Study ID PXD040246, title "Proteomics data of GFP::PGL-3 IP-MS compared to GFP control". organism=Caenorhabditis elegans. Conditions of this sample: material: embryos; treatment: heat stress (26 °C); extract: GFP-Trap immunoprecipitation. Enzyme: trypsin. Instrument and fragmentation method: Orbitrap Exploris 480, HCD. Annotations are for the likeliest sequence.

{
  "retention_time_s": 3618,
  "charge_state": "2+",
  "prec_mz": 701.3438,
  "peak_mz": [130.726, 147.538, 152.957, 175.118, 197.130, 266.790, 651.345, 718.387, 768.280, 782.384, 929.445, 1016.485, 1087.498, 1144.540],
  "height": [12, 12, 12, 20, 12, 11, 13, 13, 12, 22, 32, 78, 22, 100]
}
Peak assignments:
175.118  y1
651.345  y5
782.384  y6
929.445  y7
1016.485  y8
1144.540  y10
Best candidate: SGIGASFMESFLR
Probability: 0.99
Elemental formula: C62H96N16O19S | Calculated mass: 1400.6758 Da | Error: -2.0 ppm | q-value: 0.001 | Protein: Histone acetyltransferase type B catalytic subunit (hat-1, Q21484) | Taxon: Caenorhabditis elegans | Observed mass: 1400.673 Da | Order not shown by the fragments: S1-I3, G4-A5, E9-L12